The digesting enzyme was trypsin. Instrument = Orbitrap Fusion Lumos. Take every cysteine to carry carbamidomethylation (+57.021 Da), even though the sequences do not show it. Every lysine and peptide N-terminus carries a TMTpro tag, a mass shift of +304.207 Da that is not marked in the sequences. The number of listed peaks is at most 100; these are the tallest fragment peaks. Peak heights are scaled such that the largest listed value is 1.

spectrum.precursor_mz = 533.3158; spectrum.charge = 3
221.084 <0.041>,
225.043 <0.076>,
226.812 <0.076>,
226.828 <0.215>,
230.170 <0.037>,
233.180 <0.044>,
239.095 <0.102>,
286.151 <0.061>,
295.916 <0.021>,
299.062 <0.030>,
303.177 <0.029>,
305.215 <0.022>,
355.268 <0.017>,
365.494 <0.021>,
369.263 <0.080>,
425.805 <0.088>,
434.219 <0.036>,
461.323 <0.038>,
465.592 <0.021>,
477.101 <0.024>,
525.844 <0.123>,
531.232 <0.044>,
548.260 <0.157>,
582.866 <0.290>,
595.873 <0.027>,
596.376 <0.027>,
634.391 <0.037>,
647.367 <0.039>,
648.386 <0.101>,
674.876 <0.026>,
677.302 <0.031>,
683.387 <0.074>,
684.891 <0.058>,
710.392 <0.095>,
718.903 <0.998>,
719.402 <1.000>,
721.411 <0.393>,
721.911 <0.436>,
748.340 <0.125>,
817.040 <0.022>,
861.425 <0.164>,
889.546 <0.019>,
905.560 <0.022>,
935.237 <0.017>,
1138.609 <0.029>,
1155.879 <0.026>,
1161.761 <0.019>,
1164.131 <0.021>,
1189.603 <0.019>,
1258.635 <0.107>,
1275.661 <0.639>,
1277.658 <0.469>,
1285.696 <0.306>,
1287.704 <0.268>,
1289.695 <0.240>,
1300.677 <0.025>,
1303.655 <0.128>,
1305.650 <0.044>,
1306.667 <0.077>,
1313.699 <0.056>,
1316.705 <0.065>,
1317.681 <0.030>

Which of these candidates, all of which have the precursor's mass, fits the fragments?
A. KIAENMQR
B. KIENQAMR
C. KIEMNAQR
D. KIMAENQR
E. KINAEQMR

Candidate A.

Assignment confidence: almost certain, 99%
Labelled peaks: 303.177 y2; 434.219 y3; 548.260 y4; 677.302 y5; 748.340 y6; 861.425 y7; 369.263 b1 2+; 425.805 b2 2+; 461.323 b3 2+; 525.844 b4 2+; 582.866 b5 2+; 648.386 b6 2+; 286.151 y2-NH3; 531.232 y4-NH3; 305.215 whole tag